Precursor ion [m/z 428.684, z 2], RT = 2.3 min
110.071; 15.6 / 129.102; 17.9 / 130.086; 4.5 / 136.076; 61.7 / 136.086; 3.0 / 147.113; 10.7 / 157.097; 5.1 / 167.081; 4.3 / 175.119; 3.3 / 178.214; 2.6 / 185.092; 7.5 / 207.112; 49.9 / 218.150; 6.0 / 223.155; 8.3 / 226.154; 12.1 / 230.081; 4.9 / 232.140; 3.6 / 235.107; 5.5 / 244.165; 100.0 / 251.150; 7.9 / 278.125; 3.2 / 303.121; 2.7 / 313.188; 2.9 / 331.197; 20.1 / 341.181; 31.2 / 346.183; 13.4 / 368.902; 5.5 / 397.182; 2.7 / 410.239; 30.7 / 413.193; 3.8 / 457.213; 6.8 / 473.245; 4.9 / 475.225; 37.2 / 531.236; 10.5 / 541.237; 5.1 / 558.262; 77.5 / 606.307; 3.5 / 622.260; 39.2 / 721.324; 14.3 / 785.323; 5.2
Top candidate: AYM[Oxidation]ENGR
ID confidence: 0.99
Modifications: oxidation on M3 | Formula: C34H53N11O13S | Theoretical neutral mass: 855.3545 Da | Neutral mass: 855.353 Da | Order not fixed by the main ion series: none
Ions assigned: 136.076: imm Y; 175.119: y1; 207.112: a2; 232.140: y2; 235.107: b2; 303.121: y5-NH3^2; 346.183: y3; 457.213: y4-H2O; 475.225: y4; 558.262: y5-CH4SO; 622.260: y5; 721.324: y6-CH4SO; 785.323: y6

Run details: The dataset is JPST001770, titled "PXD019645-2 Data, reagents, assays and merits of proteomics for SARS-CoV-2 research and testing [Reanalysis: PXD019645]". Cell line proteomes, deep-scale with peptide fractionation; LC-MS/MS on an Orbitrap Fusion Lumos; reanalysed with MaxQuant. Proteins were digested with trypsin. Source instrument: Orbitrap Fusion Lumos.